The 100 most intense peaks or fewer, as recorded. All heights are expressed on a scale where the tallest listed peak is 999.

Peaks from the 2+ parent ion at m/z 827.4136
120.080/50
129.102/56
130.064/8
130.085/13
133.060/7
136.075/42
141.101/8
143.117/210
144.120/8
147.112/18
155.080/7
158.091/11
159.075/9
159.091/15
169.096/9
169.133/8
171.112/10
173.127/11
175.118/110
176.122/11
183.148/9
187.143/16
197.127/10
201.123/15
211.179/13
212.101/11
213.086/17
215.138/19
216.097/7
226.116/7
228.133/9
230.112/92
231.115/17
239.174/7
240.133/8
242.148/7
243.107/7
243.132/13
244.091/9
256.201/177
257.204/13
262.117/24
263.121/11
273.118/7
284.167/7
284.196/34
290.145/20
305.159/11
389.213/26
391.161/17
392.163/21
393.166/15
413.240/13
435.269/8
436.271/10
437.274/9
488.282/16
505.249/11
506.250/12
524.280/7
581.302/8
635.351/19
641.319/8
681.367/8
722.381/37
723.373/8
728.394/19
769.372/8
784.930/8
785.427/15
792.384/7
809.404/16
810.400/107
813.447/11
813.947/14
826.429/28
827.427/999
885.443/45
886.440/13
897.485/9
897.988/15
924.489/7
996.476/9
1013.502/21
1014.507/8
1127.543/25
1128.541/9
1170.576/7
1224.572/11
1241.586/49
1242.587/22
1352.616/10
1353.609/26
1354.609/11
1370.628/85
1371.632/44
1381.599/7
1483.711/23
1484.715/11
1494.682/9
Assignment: (cam)-LLENNQYSFVVDR
Estimated confidence: favoured, 80%
Neutral mass: 1652.813 Da
Peaks accounted for: 120.08: imm(F) | 136.08: imm(Y) | 143.12: a1 | 144.12: a1 isotope | 158.09: y1-NH3 | 171.11: b1 | 175.12: y1 | 176.12: y1 isotope | 215.14: LE-CO internal | 216.10: EN-CO internal | 243.11: NQ internal | 243.13: LE internal | 244.09: EN internal | 256.20: a2 | 257.20: a2 isotope | 273.12: y2-NH3 | 284.20: b2 | 290.15: y2 | 389.21: y3 | 413.24: b3 | 488.28: y4 | 635.35: y5 | 641.32: b5 | 722.38: y6 | 885.44: y7 | 886.44: y7 isotope | 996.48: y8-NH3 | 1013.50: y8 | 1014.51: y8 isotope | 1127.54: y9 | 1128.54: y9 isotope | 1241.59: y10 | 1242.59: y10 isotope | 1352.62: y11-H2O | 1353.61: y11-NH3 | 1354.61: y11-NH3 isotope | 1370.63: y11 | 1371.63: y11 isotope | 1483.71: y12 | 1484.72: y12 isotope

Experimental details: organism=Phaeodactylum tricornutum. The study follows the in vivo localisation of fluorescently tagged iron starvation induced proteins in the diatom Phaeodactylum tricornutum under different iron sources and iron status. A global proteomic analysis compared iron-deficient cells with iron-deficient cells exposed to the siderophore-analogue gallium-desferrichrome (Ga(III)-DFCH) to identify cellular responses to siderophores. Sample details: material: cells. The proteins were cleaved with trypsin. Instrument for these spectra: Q Exactive Plus.